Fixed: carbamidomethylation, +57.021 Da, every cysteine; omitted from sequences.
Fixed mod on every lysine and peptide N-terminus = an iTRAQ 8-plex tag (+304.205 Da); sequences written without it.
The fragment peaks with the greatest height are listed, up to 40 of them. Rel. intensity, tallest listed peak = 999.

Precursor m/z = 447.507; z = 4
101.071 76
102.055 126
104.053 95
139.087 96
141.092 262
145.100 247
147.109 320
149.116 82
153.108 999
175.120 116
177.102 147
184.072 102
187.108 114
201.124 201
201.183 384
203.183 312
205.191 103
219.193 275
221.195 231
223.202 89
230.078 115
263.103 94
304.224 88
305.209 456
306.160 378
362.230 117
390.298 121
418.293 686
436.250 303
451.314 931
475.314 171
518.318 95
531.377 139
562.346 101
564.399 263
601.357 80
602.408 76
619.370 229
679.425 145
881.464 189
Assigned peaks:
305.209 → intact tag
390.298 → a1
418.293 → b1
451.314 → y1
475.314 → b2
562.346 → b3
564.399 → y2
601.357 → b4-H2O
619.370 → b4
679.425 → y3
881.464 → b6
Candidates, best first:
  IGSGFDNIDIK (prob. 0.99)
Modified residues: only the fixed ones | Formula: C66[13C]14H131N19[15N]2O24 | Matched intensity: 37% | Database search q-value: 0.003 | Precursor neutral mass: 1785.999 Da

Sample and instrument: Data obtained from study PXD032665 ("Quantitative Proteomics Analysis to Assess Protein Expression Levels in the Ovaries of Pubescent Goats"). The sample derives from Capra hircus. The sample: strain: Anhui white goat; material: ovary; itraq mix: prepubertal and pubertal ovaries. Proteins were subjected to digestion with trypsin. The data come from Q Exactive HF.